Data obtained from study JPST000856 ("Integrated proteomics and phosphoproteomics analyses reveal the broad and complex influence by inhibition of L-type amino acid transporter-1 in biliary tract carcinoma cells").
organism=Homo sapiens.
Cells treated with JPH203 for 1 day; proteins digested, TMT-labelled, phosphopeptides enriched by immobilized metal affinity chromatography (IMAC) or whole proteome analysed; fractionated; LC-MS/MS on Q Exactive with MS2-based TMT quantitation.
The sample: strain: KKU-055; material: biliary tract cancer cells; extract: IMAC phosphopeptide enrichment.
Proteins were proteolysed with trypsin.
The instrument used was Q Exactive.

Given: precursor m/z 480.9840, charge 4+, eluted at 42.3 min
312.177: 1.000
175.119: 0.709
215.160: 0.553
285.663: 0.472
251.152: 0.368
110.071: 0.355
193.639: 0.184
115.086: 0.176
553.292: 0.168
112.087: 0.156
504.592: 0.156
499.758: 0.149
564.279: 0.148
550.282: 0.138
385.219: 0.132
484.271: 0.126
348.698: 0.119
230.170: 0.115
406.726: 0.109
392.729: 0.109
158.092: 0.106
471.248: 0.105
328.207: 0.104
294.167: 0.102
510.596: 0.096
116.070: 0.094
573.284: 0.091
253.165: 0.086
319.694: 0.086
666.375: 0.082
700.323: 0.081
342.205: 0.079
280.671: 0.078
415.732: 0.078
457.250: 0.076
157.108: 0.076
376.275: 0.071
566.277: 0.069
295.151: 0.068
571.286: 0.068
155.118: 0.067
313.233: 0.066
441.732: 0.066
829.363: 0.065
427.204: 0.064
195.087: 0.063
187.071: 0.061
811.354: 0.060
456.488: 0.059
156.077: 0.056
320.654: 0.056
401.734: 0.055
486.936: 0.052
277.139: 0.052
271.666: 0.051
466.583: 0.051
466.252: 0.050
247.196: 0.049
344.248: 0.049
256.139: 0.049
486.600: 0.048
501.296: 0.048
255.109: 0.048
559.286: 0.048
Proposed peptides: {"[+229.1629]-RDS[+79.9663]LEEGELRDHR": "99%"}
Precursor mass error: +0.8 ppm
Bond coverage: 7 of 12
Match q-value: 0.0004
Protein match: Cyclin-dependent kinase 11B (CDK11B, P21127)
Position in protein: 45-57
Observed mass: 1919.907 Da
Stretches of unproven order: S3-E6, G7-E8, L9-R10
Fragment assignments: 175.119 -> y1, 312.177 -> y2, 427.204 -> y3, 348.698 -> y5(2+), 441.732 -> y7(2+), 193.639 -> b1(2+), 501.296 -> b2, 251.152 -> b2(2+), 157.108 -> y1-H2O, 158.092 -> y1-NH3, 294.167 -> y2-H2O, 295.151 -> y2-NH3, 566.277 -> y4-NH3, 484.271 -> b2-NH3, 285.663 -> b3-H3PO4(2+), 342.205 -> b4-H3PO4(2+), 406.726 -> b5-H3PO4(2+), 471.248 -> b6-H3PO4(2+), 499.758 -> b7-H3PO4(2+), 564.279 -> b8-H3PO4(2+), 456.488 -> parent-H3PO4(4+), 187.071 -> int EG, 385.219 -> int LRD, 110.071 -> immonium H, 112.087 -> immonium R-NH3, 230.170 -> intact tag